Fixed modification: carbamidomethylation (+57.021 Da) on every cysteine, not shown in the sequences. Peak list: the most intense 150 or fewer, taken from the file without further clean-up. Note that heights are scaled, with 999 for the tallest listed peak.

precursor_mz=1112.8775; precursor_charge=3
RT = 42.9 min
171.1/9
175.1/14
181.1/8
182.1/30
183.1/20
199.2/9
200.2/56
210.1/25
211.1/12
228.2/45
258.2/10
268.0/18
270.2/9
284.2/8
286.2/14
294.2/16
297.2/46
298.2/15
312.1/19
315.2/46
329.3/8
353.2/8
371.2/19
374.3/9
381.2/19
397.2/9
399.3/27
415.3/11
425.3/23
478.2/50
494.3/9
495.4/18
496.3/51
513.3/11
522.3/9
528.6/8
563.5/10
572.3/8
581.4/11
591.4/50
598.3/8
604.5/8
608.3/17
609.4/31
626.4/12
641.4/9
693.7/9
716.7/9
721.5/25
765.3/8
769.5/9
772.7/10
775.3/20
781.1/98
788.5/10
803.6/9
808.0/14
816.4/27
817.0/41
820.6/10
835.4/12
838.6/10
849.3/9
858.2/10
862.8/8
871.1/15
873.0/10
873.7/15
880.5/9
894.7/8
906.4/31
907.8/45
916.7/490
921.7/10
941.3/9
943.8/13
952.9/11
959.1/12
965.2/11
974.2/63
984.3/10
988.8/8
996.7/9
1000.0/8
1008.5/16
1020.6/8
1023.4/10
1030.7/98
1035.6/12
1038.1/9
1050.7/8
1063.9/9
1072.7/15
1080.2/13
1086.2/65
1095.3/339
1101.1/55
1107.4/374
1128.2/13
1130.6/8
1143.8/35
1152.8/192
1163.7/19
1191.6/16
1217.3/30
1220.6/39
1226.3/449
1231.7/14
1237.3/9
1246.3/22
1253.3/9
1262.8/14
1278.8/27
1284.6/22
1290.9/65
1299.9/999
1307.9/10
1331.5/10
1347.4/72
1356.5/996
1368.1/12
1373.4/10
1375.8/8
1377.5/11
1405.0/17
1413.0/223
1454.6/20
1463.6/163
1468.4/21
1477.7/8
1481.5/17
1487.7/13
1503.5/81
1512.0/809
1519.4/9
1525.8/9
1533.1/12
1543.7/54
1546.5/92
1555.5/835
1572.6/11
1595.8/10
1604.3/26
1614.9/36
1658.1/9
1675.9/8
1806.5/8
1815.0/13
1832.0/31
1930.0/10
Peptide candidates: {"QVSPTIIFFDELDSLAPSRGQEMGNNVSER": "99%"}
Modifications: none | Cleavages seen: 17 of 29 | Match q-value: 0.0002 | Neutral mass: 3335.611 Da
Assignments: 1299.9 [y23²⁺]; 1356.5 [y24²⁺]; 1555.5 [y28²⁺]; 1512.0 [y27²⁺]; 916.7 [y17²⁺]; 1226.3 [y22²⁺]; 1095.3 [y20²⁺]; 1413.0 [y25²⁺]; 1152.8 [y21²⁺]; 1463.6 [y13]; 1030.7 [y19²⁺]; 781.1 [y14²⁺]; 1546.5 [y28-H2O²⁺]; 1503.5 [y27-NH3²⁺]; 1086.2 [y20-H2O²⁺]; 974.2 [y18²⁺]; 200.2 [a2]; 1543.7 [y14-NH3]; 496.3 [b5-NH3]; 315.2 [b3]; 297.2 [b3-H2O]; 228.2 [b2]; 1220.6 [y11]; 906.4 [y8]; 609.4 [b6-NH3]; 1832.0 [y17]; 816.4 [y15²⁺]; 210.1 [b2-H2O]; 721.5 [b7-H2O]; 775.3 [y7]

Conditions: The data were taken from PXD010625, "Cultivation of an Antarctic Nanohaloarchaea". Experimental condition: run type: fraction series; organism: Candidatus Nanohaloarchaeum antarcticus with Halorubrum lacusprofundi (enrichment co-culture); material: cells (whole cell protein extract); extract: SDS-PAGE gel slice, in-gel trypsin digest; fraction: gel slice 95-175 kDa. Proteins were cut into peptides with trypsin. Acquisition was done on Orbitrap Fusion Lumos. Fragment tolerance: 0.5 m/z.